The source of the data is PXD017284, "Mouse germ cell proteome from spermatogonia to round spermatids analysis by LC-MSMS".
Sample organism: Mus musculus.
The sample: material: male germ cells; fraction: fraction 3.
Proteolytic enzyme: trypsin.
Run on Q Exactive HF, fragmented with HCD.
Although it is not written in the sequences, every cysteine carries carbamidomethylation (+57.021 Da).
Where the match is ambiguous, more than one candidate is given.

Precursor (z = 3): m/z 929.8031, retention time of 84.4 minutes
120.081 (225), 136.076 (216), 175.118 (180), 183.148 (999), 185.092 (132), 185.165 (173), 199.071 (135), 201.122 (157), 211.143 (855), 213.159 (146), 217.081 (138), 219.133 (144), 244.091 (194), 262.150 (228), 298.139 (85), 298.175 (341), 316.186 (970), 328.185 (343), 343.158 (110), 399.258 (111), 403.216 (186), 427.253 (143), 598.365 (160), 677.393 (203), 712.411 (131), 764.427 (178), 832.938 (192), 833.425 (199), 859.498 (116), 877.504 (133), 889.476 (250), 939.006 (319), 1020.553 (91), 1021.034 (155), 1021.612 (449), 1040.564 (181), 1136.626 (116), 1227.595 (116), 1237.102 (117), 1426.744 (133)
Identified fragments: 219.13 y2 +LS, 316.19 y3 +P, 403.22 y4 +S, 213.16 b2 +VL, 328.19 b3 +D, 427.25 b4 +V, 677.39 b6 +LH, 764.43 b7 +S, 877.50 b8 +L, 1040.56 b9 +Y, 1426.74 b13, 832.94 b15^2+ +TH, 889.48 b16^2+ +L, 939.01 b17^2+ +V, 1020.55 b18^2+ +Y, 201.12 y2-H2O, 298.18 y3-H2O, 859.50 b8-H2O, 1227.60 b22-H2O^2+, 185.17 a2, 399.26 a4, 183.15 internal PL-CO, 185.09 internal SP, 199.07 internal DT-H2O, 211.14 internal PL, 217.08 internal DT, 136.08 Y immonium
Best candidate: VLDVLHSLYGTLDTHLVYSEESPLS [confident, 99%]
Elemental formula: C126H195N29O42 | Error: -5.0 ppm | Explained intensity: 75% | Bonds covered: 15 of 24 | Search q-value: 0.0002 | Residues whose order the peaks leave open: V1-L2, L5-H6, G10-D13, T14-H15, S19-E21, L24-S25